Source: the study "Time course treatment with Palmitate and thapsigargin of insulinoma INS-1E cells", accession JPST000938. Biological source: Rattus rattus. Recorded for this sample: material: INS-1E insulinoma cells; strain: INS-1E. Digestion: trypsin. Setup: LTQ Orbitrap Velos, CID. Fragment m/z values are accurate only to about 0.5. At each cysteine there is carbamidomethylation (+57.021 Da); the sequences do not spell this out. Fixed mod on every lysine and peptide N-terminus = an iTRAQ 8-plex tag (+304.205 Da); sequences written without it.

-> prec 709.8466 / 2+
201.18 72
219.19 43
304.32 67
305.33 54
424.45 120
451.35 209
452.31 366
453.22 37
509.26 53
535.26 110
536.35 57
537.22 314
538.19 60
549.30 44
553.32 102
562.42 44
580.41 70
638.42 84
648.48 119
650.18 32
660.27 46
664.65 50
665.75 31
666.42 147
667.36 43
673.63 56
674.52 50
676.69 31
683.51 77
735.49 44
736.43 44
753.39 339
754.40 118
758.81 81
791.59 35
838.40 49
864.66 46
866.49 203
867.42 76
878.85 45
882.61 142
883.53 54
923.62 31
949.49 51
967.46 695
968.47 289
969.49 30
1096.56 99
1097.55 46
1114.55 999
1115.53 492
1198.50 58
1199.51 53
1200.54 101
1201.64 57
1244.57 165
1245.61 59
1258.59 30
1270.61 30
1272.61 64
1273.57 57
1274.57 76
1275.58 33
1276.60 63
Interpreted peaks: 424.45 (a1) | 452.31 (b1) | 453.22 (b1 M+1) | 535.26 (b2-18) | 537.22 (y4) | 538.19 (y4 M+1) | 553.32 (b2) | 638.42 (a3) | 648.48 (b3-18) | 666.42 (b3) | 667.36 (b3 M+1) | 735.49 (b4-18) | 753.39 (y6) | 754.40 (y6 M+1) | 866.49 (y7) | 867.42 (y7 M+1) | 882.61 (b5) | 883.53 (b5 M+1) | 949.49 (y8-18) | 967.46 (y8) | 968.47 (y8 M+1) | 1244.57 (b8) | 1245.61 (b8 M+1)
Interpretation: FTISESCDR
Probability correct: 99%
Mods: only the fixed ones
Molecular formula: C52[13C]7H95N16[15N]O21S
Calculated monoisotopic mass: 1417.6814 Da
Explained intensity: 50%
Bonds covered: 5 of 8
Source protein: Transducin-like enhancer protein 4 (Tle4, Q07141)
Neutral mass: 1417.679 Da